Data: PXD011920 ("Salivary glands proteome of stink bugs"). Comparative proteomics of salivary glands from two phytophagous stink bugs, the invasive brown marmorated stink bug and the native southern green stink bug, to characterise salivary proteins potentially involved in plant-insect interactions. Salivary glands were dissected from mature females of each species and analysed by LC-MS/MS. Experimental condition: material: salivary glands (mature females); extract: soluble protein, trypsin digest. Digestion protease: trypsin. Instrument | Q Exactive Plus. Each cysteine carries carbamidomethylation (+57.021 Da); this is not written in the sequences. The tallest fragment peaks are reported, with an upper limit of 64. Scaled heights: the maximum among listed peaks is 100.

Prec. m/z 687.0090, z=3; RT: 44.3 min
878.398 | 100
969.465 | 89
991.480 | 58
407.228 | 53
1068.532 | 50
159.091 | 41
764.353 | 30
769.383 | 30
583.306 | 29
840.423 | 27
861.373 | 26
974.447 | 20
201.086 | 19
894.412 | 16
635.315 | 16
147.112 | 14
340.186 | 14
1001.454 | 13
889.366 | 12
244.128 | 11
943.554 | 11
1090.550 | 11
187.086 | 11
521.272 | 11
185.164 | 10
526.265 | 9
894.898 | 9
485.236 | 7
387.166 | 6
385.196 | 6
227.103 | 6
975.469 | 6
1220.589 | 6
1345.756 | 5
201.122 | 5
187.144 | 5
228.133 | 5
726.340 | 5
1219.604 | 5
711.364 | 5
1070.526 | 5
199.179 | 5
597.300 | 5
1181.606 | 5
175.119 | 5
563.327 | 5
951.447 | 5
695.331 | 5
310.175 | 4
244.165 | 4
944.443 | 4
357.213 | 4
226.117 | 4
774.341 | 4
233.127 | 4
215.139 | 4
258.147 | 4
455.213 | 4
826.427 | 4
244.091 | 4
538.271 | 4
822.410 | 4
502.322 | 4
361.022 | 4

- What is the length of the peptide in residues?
  17 residues.

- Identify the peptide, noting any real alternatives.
  * KDPELWAEVLNENNPYK, secure

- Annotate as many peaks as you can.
  878.40 = y7, 969.47 = b8, 991.48 = y8, 407.23 = y3, 1068.53 = b9, 159.09 = immonium W, 764.35 = y6, 769.38 = b6, 583.31 = b5, 840.42 = b7, 861.37 = y7-NH3, 974.45 = y8-NH3, 201.09 = int AE, 635.32 = y5, 147.11 = y1, 340.19 = int PEL, 244.13 = b2, 1090.55 = y9, 521.27 = y4, 526.27 = int PELW, 485.24 = b8(2+), 387.17 = int WAE, 385.20 = b6(2+), 227.10 = b2-NH3, 228.13 = int LN, 726.34 = int PELWAE, 597.30 = int PELWA, 1181.61 = b10, 951.45 = b8-H2O, 310.18 = y2, 226.12 = b2-H2O, 455.21 = int DPEL, 244.09 = int NE, 822.41 = b7-H2O

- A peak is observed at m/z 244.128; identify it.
  m/z 244.128: b2, the first 2 residues (KD), charge 1+.

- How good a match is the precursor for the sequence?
  Expected m/z 687.0092; deviation -0.3 ppm.

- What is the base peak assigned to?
  The peak at m/z 878.398 is y7: the last 7 residues (NENNPYK), charge 1+.

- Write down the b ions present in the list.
  b2, b5, b6, b7, b8, b9 and b10.